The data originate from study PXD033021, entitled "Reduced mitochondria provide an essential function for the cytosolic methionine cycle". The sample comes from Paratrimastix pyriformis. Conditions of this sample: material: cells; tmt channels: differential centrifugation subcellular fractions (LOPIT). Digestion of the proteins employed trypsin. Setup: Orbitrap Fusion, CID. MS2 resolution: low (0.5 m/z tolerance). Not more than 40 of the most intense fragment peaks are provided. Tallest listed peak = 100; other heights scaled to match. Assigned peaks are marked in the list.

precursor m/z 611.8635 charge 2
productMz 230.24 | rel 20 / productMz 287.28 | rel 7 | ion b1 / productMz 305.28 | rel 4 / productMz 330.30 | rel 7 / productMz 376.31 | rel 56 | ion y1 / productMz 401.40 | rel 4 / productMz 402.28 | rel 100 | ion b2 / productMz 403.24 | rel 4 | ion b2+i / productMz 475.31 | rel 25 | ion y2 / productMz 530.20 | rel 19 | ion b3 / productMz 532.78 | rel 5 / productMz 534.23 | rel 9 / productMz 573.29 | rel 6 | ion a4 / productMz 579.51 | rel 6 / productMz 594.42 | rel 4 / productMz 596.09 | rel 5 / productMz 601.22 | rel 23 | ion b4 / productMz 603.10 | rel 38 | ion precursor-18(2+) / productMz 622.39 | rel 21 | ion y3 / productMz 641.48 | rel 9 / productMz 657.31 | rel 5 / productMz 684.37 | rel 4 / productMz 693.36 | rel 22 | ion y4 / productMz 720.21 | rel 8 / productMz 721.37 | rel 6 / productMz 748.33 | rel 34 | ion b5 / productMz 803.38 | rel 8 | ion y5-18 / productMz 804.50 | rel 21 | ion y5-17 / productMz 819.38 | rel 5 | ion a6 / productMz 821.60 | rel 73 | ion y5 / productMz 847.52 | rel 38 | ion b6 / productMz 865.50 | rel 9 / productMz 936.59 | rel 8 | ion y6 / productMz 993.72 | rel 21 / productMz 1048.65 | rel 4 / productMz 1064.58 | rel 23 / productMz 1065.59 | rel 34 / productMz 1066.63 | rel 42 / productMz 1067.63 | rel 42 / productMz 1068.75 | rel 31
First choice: (+229.16)-GDQAFVK(+229.16) (prob. 0.99)
Mods: a TMT 6/10/11-plex tag on the N-terminus and a TMT 6/10/11-plex tag on K7; Formula: C50[13C]8H93N11[15N]2O15; Theoretical neutral mass: 1221.7123 Da; Explained intensity: 63%; Backbone bonds with an ion: 6 of 6; Protein match: Adaptin ear-binding coat-associated protein 1 (PAPYR_9915, A0ABQ8U8V8); Location: 54-60; Protein's organism: Paratrimastix pyriformis